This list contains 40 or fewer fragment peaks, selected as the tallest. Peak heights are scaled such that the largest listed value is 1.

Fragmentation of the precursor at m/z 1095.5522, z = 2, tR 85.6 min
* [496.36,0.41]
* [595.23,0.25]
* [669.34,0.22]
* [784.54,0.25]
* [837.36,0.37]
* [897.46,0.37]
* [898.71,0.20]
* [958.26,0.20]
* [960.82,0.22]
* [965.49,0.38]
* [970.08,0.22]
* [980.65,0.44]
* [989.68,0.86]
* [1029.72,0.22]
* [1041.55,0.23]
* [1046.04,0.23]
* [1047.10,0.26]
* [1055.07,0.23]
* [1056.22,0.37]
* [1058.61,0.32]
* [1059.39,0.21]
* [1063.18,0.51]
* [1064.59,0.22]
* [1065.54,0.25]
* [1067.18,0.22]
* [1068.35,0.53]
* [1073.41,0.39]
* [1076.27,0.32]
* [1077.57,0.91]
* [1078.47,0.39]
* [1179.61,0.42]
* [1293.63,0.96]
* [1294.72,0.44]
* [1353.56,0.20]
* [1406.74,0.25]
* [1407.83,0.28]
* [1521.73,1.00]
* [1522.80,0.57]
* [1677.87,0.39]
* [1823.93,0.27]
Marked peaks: 595.23 = y5, 837.36 = y7, 965.49 = y8, 1179.61 = y10, 1293.63 = y11, 1406.74 = y12, 1521.73 = y13, 1677.87 = y15, 989.68 = y18^2, 1046.04 = y19^2, 669.34 = b7, 784.54 = b8, 897.46 = b9, 1353.56 = b13, 1823.93 = b17, 496.36 = y4 or b5-NH3, 1294.72 = y11 M+1, 1522.80 = y13 M+1
Best match: VIQGDGVDINTLQEIVEGM[+31.9898]K, probability 85%
Modifications: dioxidation on M19
Formula: C92H156N24O35S
Monoisotopic mass: 2189.0886 Da
Precursor error: +0.6 ppm
Intensity explained: 52%
Backbone bonds with an ion: 11 of 19
From protein: Nicotinamide phosphoribosyltransferase (NAMPT, P43490)
Species: Homo sapiens

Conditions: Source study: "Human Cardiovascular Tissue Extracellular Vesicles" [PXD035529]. Recorded for this sample: organism: Homo sapiens; material: aortic valve tissue extracellular vesicles. The digesting enzyme was trypsin. Peptides were fragmented with CID and the spectra were recorded on Orbitrap Fusion Lumos. The fragment scans are low resolution (about ±0.5 m/z).